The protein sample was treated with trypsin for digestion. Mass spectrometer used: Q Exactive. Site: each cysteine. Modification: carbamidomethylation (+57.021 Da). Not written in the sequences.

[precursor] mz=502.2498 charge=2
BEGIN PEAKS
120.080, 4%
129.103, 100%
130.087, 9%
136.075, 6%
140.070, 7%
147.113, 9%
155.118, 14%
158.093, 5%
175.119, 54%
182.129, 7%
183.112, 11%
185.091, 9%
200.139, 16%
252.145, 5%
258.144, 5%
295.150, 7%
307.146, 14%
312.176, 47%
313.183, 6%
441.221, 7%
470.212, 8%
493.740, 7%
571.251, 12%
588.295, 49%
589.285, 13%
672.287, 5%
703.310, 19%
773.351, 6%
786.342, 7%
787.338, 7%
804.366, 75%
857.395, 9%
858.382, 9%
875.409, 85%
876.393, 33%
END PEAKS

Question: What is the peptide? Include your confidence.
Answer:
* KATDFEHR 0.99

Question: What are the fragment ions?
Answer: y1 = 175.119; y2 = 312.176; y3 = 441.221; y4 = 588.295; y5 = 703.310; y6 = 804.366; y7 = 875.409; b2 = 200.139; y1-17 = 158.093; y2-17 = 295.150; y4-17 = 571.251; y6-18 = 786.342; y6-17 = 787.338; y7-18 = 857.395; y7-17 = 858.382; b2-18 = 182.129; b2-17 = 183.112; parent-17(2+) = 493.740; immonium F = 120.080